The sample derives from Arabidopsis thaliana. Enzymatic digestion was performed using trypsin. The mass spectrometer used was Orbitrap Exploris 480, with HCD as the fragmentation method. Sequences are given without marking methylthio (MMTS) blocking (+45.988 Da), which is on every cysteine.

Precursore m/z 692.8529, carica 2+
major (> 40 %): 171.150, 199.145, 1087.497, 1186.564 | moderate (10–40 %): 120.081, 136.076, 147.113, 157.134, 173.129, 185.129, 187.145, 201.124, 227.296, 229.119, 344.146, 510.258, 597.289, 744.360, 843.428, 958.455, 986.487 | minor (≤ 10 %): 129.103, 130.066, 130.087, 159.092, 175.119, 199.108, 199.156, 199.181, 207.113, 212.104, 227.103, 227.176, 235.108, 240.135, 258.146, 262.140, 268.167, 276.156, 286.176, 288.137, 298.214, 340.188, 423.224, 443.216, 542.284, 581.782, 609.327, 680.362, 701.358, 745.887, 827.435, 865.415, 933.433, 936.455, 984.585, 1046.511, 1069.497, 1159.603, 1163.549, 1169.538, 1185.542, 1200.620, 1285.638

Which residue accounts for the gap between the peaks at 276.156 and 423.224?
It works out to 147.068, which fits phenylalanine (F) (residue mass 147.068).

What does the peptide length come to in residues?
Residues: 12.

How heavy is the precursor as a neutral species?
Using (m/z − 1.00728) × 2, the mass is 1383.691 Da.

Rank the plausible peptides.
VVVEDVFSSFEK [0.99]

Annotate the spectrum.
imm F	120.081
y(1)-H2O	129.103
y(1)-NH3	130.087
y(1)	147.113
a(2)	171.150
b(2)	199.145
int. VE-CO	201.124
int. FS-CO	207.113
int. VE	229.119
int. FS	235.108
y(2)-H2O	258.146
y(2)	276.156
b(3)	298.214
int. VED	344.146
y(3)	423.224
int. VVED	443.216
y(4)	510.258
b(5)	542.284
y(5)	597.289
y(6)	744.360
y(7)	843.428
y(8)	958.455
y(9)-H2O	1069.497
y(9)	1087.497
y(10)-NH3	1169.538
y(10)	1186.564
y(11)	1285.638

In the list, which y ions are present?
y1, y2, y3, y4, y5, y6, y7, y8, y9, y10 and y11.